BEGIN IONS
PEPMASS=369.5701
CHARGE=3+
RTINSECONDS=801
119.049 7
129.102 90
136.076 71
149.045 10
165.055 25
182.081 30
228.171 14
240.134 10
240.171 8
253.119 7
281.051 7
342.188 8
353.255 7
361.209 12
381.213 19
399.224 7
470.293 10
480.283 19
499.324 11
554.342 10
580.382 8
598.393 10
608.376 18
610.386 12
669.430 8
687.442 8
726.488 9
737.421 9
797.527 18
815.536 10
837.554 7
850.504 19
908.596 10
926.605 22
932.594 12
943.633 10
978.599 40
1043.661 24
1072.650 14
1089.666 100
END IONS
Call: KKLEKVKAY [99%]
Elemental formula: C52H91N13O13
Error: +2.3 ppm
Matched intensity: 52%
Bonds covered: 8 of 8
Neutral mass: 1105.688 Da
Residues whose order the peaks leave open: none
Fragment assignments:
* 129.102 = b2^2
* 136.076 = imm(Y)
* 182.081 = y1
* 228.171 = KV internal
* 240.171 = b2-NH3
* 253.119 = y2
* 353.255 = b3-NH3
* 381.213 = y3
* 480.283 = y4
* 499.324 = b4
* 608.376 = y5
* 726.488 = b6
* 737.421 = y6
* 837.554 = b7-NH3
* 850.504 = y7
* 908.596 = b8-NH3
* 978.599 = y8

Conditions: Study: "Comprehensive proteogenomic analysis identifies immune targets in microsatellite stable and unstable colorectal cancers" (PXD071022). In terms of species, the sample is from Homo sapiens. The peptides went into the measurement without being digested by a protease. The experiment used Orbitrap Ascend as its mass spectrometer.